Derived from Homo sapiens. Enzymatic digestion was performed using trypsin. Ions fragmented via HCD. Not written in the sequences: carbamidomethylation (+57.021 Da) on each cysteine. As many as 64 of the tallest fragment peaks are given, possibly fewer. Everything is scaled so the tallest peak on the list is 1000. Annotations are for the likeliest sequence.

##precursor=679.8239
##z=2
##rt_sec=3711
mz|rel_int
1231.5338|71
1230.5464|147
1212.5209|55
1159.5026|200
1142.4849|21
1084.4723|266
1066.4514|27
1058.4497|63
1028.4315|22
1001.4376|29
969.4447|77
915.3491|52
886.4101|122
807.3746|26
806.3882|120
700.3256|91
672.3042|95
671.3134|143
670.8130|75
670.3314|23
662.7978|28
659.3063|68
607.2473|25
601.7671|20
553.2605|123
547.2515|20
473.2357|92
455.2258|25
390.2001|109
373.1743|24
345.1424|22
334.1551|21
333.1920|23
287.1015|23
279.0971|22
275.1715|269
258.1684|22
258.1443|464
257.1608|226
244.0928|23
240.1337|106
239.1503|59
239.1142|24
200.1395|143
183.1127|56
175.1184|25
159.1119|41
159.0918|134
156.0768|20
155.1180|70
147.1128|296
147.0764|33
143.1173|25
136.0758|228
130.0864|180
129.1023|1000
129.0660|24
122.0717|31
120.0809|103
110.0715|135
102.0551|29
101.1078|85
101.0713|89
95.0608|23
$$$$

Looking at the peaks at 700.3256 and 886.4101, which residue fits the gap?
Subtraction gives 186.0845, which matches the residue mass of tryptophan (W) (186.0793).

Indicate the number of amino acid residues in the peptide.
The peptide is 11 residues long.

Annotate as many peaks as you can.
129.1023	y1-H2O
258.1443	y2-NH3
147.1128	y1
275.1715	y2
1084.4723	b9
136.0758	Imm-Y
257.1608	y2-H2O
1159.5026	y9
130.0864	y1-NH3
1230.5464	y10
200.1395	b2
671.3134	p-NH3^2
159.0918	Imm-W
553.2605	y4
886.4101	y6
806.3882	b7
390.2001	y3
120.0809	Imm-F
473.2357	b5
700.3256	y5
101.0713	Imm-Q
101.1078	a1
969.4447	b8
670.8130	p-H2O^2
659.3063	b6
1058.4497	y8
183.1127	b2-NH3
1212.5209	b10
1001.4376	y7
1066.4514	b9-H2O
455.2258	b5-H2O
373.1743	y3-NH3
244.0928	internal DQ
345.1424	internal ATGD
279.0971	internal YD
1142.4849	y9-NH3
334.1551	internal WF

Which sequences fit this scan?
KATGDWFYDQK (prob. 99%)

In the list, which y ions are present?
y1, y2, y3, y4, y5, y6, y7, y8, y9 and y10.